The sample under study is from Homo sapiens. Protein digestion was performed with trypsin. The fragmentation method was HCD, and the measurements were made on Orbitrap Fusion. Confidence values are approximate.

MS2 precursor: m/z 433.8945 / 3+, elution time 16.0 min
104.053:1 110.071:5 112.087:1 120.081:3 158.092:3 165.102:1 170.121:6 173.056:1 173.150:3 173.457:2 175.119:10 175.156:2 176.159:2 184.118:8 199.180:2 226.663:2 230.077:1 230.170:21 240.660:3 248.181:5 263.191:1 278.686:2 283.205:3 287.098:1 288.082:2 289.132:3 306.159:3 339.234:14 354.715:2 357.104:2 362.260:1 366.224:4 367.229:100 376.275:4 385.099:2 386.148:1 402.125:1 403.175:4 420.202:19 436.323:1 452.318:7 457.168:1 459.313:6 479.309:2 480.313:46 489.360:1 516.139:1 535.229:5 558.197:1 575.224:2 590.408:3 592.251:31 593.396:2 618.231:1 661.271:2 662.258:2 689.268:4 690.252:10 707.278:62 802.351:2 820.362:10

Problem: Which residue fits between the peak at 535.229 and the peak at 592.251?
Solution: The gap is 57.022, which matches glycine (G), residue mass 57.021.

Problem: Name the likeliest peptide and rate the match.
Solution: [TMT6plex]-HLLN[Deamidated]GDNMR
Match confidence: 99%

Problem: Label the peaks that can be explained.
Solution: 175.119 [y1]; 306.159 [y2]; 420.202 [y3]; 535.229 [y4]; 592.251 [y5]; 707.278 [y6]; 820.362 [y7]; 367.229 [b1]; 184.118 [b1++]; 480.313 [b2]; 240.660 [b2++]; 593.396 [b3]; 354.715 [b4++]; 158.092 [y1-NH3]; 289.132 [y2-NH3]; 403.175 [y3-NH3]; 575.224 [y5-NH3]; 689.268 [y6-H2O]; 690.252 [y6-NH3]; 802.351 [y7-H2O]; 339.234 [a1]; 452.318 [a2]; 173.056 [int(N[Deamidated]G)]; 230.077 [int(DN)]; 287.098 [int(GDN)]; 288.082 [int(N[Deamidated]GD)]; 402.125 [int(N[Deamidated]GDN)]; 104.053 [Imm-M]; 110.071 [Imm-H]; 112.087 [Imm-R-NH3]; 230.170 [cleaved tag]

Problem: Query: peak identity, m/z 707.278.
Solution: m/z 707.278: y6, the last 6 residues (NGDNMR), charge 1+.

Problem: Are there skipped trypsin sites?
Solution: No missed sites.